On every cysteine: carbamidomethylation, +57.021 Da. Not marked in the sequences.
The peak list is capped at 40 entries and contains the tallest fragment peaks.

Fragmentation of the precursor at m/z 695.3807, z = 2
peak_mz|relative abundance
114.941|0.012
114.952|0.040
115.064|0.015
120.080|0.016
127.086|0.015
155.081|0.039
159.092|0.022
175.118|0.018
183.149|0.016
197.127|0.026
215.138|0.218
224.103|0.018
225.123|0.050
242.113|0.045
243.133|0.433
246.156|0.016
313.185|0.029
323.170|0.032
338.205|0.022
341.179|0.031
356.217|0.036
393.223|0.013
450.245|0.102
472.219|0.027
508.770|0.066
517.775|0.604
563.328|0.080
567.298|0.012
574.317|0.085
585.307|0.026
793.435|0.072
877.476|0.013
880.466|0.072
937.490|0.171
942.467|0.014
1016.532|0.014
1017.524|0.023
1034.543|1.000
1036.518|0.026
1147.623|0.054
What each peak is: 175.118 (y1+); 246.156 (y2+); 393.223 (y3+); 450.245 (y4+); 563.328 (y5+); 793.435 (y7+); 880.466 (y8+); 937.490 (y9+); 1034.543 (y10+); 517.775 (y10++); 1147.623 (y11+); 574.317 (y11++); 243.133 (b2+); 356.217 (b3+); 1016.532 (y10-H2O+); 1017.524 (y10-NH3+); 508.770 (y10-H2O++); 225.123 (b2-H2O+); 338.205 (b3-H2O+); 215.138 (a2+); 127.086 (internal PG-CO); 155.081 (internal PG); 224.103 (internal PGS-H2O); 242.113 (internal PGS); 341.179 (internal PGSV); 472.219 (internal PGSVM); 585.307 (internal PGSVML); 120.080 (immonium F)
Sequences that fit:
- ELLPGSVMLGFAR | 99%
Modified residues: none
Elemental formula: C63H104N16O17S
Error: -1.3 ppm
Matched intensity: 93%
Bond coverage: 10 of 12
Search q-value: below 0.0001
From protein: Interferon-induced 35 kDa protein (IFI35, P80217)
Residues: 173-185
Precursor neutral mass: 1388.747 Da

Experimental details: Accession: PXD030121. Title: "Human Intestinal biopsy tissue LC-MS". The sample under study is from Homo sapiens. Experimental condition: material: colon biopsy tissue; clinical group: severe ulcerative colitis; treatment: none (no infliximab history). Enzyme used for proteolysis: trypsin. Instrument and fragmentation method: Orbitrap Exploris 480, HCD.